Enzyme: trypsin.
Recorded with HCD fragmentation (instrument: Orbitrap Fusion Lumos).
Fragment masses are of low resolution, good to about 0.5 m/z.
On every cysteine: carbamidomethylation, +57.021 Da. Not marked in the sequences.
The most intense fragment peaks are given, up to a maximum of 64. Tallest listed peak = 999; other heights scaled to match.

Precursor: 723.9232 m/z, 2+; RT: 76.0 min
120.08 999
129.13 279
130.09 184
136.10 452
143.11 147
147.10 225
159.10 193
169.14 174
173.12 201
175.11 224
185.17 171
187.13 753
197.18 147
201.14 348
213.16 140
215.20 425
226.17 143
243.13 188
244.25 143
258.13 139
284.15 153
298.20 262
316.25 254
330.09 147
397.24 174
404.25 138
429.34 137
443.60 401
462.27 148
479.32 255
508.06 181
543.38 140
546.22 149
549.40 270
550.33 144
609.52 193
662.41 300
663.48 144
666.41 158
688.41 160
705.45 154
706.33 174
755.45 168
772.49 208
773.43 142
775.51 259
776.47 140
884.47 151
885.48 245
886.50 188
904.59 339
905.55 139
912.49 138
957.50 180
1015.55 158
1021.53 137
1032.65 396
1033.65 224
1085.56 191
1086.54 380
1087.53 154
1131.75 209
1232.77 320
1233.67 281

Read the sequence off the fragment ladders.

The precursor has m/z 723.9232 and charge 2+, which gives a neutral mass of 1445.832 Da.

y ions read from the C-terminal end; the starting point is water plus a proton (19.018):
y1 147.10: +128.08 = K/Q
y? 462.27: +315.17 = a gap consistent with E + W
y? 549.40: +87.13 = S
y? 662.41: +113.01 = L/I
y? 775.51: +113.10 = L/I
y? 904.59: +129.08 = E
y? 1032.65: +128.06 = K/Q
y? 1131.75: +99.10 = V
y? 1232.77: +101.02 = T
Last y ion to MH+: 214.07 = a gap consistent with D + V, or L/I + T

b series read N-terminus first; origin at a proton (1.007):
b2 215.20: +214.19 = a gap consistent with D + V, or L/I + T
b3 316.25: +101.05 = T
b5 543.38: +227.13 = a gap consistent with A + R, or K/Q + V, or L/I + N
b? 1086.54: +543.16 = an unresolved gap
From the final b ion to the full peptide (MH+, water subtracted): 342.29 = a gap consistent with R + W

The complement of y 462.27 lies 100.96 from b 1086.54: T
The complement of y 147.10 lies 214.21 from b 1086.54: a gap consistent with D + V, or L/I + T

The steps fix [214.19]TV(K/Q)ELLST[214.21](K/Q), where a mass stands for residues that they leave open. Mass does not tell L from I, so L stands for either.

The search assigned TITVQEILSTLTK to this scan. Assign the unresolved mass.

The gap of 214.19 is TI, calculated 214.132.
The gap of 214.21 is LT, calculated 214.132.
The whole peptide comes to 1445.834 Da, against 1445.832 measured.

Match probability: 0.99
Fragment assignments: y1-H2O = 129.13 | y1 = 147.10 | a2 = 187.13 | b2-H2O = 197.18 | b2 = 215.20 | b3-H2O = 298.20 | b3 = 316.25 | b4-H2O = 397.24 | y4 = 462.27 | b5 = 543.38 | y5 = 549.40 | y6 = 662.41 | y6 M+1 = 663.48 | y7 = 775.51 | y7 M+1 = 776.47 | y8 = 904.59 | y8 M+1 = 905.55 | y9 = 1032.65 | y9 M+1 = 1033.65 | b10 = 1086.54 | b10 M+1 = 1087.53 | y10 = 1131.75 | y11 = 1232.77 | y11 M+1 = 1233.67